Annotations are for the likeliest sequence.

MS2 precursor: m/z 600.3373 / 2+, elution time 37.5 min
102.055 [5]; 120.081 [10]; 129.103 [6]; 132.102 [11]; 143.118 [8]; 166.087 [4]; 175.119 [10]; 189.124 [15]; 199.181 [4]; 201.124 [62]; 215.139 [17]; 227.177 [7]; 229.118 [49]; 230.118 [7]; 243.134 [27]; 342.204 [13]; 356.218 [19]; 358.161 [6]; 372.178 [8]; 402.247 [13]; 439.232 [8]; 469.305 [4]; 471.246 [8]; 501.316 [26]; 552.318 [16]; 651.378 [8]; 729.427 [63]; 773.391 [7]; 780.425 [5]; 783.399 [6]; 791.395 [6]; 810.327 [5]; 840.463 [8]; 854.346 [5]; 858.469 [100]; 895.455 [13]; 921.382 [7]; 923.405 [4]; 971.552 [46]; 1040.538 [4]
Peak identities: y1 +R (175.119), y3 +NI (402.247), y4 +V (501.316), y6 +EV (729.427), y7 +E (858.469), y8 +I (971.552), b2 +DI (229.118), b3 +I (342.204), b4 +E (471.246), y7-H2O (840.463), a2 (201.124), internal II-CO (199.181), internal IE-CO (215.139), internal II (227.177), internal IE (243.134), internal IIE (356.218), internal EEV (358.161), internal IEE (372.178), Imm-E (102.055)
Peptide: DIIEEVVNIR - 0.99
Modifications: none
Elemental formula: C52H90N14O18
Precursor mass error: +3.6 ppm
Backbone bonds with an ion: 6 of 9
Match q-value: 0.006
Source protein: tRNA modification GTPase MnmE (mnmE, A0A1M6D2D5)
Order not fixed by the main ion series: D1-I2, E5-V6, N8-I9

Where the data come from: Conditions of this sample: organism: Desulfofundulus kuznetsovii; strain: TPOSR; material: cells; genotype: wild type; treatment: electron donor: lactate (control); dose: 20 mM; time: mid-exponential phase; setting: 55 °C. Proteolytic enzyme: trypsin. The measurements used Orbitrap Exploris 480 as the mass spectrometer and HCD for fragmentation.